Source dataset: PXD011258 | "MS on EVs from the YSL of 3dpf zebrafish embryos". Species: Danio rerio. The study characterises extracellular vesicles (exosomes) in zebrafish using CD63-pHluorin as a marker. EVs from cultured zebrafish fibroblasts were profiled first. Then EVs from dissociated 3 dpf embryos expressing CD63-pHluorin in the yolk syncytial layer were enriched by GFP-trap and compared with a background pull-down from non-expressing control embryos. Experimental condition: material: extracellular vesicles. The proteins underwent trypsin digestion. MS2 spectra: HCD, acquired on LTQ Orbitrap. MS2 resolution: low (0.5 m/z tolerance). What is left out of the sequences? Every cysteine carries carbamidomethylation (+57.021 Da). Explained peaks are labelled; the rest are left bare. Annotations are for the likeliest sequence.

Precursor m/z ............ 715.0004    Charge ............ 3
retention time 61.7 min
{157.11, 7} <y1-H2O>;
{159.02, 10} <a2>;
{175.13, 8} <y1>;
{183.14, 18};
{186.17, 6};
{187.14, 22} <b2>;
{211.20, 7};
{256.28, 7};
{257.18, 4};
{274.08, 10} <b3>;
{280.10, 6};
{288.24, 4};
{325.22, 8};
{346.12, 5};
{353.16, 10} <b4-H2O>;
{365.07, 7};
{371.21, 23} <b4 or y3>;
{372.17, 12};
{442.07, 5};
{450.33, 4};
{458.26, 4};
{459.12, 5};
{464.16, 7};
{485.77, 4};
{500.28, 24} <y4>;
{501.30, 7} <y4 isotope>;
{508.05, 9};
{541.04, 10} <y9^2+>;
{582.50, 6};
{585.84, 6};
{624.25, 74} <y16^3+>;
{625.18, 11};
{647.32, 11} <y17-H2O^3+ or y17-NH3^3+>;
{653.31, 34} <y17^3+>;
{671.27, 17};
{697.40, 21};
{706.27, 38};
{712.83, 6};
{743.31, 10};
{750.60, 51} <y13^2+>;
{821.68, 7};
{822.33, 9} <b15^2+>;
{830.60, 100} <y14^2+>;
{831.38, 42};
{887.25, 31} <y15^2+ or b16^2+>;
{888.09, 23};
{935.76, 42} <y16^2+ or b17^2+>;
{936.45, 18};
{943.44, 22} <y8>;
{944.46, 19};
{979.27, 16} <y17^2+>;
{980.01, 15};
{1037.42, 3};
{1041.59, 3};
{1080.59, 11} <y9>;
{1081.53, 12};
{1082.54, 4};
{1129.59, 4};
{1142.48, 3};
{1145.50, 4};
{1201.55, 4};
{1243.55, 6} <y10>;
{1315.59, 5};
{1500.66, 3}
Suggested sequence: ADSPLCGQAYHITNDEPVR
Conf.: 99%
PTMs: only the fixed ones
Theoretical neutral mass: 2141.9800 Da
Backbone bonds with an ion: 9 of 18
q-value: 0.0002
Protein: Sterol-4-alpha-carboxylate 3-dehydrogenase, decarboxylating isoform X1 (nsdhl, A0AC58H6B7)
Taxon: Danio rerio
Measured neutral mass: 2141.979 Da
Order not shown by the fragments: A1-D2, P4-L5, G7-A9, I12-D15, E16-V18